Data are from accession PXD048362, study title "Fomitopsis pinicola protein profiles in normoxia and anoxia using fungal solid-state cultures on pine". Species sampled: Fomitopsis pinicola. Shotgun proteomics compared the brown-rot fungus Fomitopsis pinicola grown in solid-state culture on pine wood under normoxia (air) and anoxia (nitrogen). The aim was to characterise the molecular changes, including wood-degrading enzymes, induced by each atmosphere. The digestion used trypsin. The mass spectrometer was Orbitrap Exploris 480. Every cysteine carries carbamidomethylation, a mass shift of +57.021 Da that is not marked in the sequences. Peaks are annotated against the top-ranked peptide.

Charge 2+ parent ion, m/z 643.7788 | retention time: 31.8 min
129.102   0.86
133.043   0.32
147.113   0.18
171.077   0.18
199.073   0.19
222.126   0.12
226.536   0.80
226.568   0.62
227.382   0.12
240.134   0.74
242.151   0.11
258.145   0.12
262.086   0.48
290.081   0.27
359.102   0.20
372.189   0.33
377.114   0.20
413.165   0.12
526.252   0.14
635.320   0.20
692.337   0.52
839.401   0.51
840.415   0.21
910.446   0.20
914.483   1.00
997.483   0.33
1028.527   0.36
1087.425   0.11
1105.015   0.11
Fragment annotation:
147.113  y1 +K
635.320  y6
692.337  y7 +G
910.446  y9 +AF
997.483  y10 +S
290.081  b2 +CE
377.114  b3 +S
129.102  y1-H2O
359.102  b3-H2O
133.043  a1
262.086  a2
Best candidate: CESAFGSGACLK
Posterior probability: 99%
Competing matches: none
Elemental formula: C52H83N15O19S2
Calculated monoisotopic mass: 1285.5431 Da
Explained intensity: 39%
From protein: Pectate lyase superfamily protein domain-containing protein (FOMPIDRAFT_131096, S8DW34)
Position in protein: 368-379
Observed mass: 1285.543 Da
Order not fixed by the main ion series: C1-E2, A4-F5, S7-L11